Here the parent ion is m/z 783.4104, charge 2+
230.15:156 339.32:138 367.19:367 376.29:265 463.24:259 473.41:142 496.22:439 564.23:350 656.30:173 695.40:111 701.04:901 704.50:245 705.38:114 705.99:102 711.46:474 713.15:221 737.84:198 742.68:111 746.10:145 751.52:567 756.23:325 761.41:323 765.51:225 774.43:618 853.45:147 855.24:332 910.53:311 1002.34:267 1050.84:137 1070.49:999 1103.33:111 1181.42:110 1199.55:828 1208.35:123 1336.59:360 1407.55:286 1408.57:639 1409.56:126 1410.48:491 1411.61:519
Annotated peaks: {"y1+ +K[TMT6plex]": 376.29, "y2+ +S": 463.24, "y3+ +T": 564.23, "y4+ +F": 711.46, "y6+ +AA": 853.45, "y7+ +G": 910.53, "y8+ +C[Carbamidomethyl]": 1070.49, "y9+ +E": 1199.55, "b1+ +[TMT6plex]-H": 367.19, "b2+ +E": 496.22, "b3+ +C[Carbamidomethyl]": 656.30, "b4+ +G": 713.15, "b6+ +AA": 855.24, "b7+ +F": 1002.34, "b8+ +T": 1103.33, "y5-NH3+": 765.51, "y9-H2O+": 1181.42, "b4-H2O+": 695.40, "a1+": 339.32, "parent-H2O++": 774.43}
Putative peptide: [TMT6plex]-HEC[Carbamidomethyl]GAAFTSK[TMT6plex]
Match confidence: almost certain
Molecular formula: C62[13C]8H110N16[15N]2O20S
Calculated mass: 1564.8074 Da
Bond coverage: 8 of 9
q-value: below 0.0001
Observed mass: 1564.806 Da
Order not fixed by the main ion series: none

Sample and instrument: Sample organism: Mus musculus. Conditions of this sample: strain: C57BL/6J background; material: hippocampus; time: postnatal day 20; extract: total proteome (phospho-enrichment flow-through), high-pH reversed-phase fraction; tmt mix: 5 control and 5 Ndr1/2 double knockout hippocampi; fraction: high-pH fraction 4. Enzyme used for proteolysis: trypsin. Instrument = Orbitrap Eclipse; fragmentation = CID. Low-resolution MS/MS; allow 0.5 m/z on fragment masses.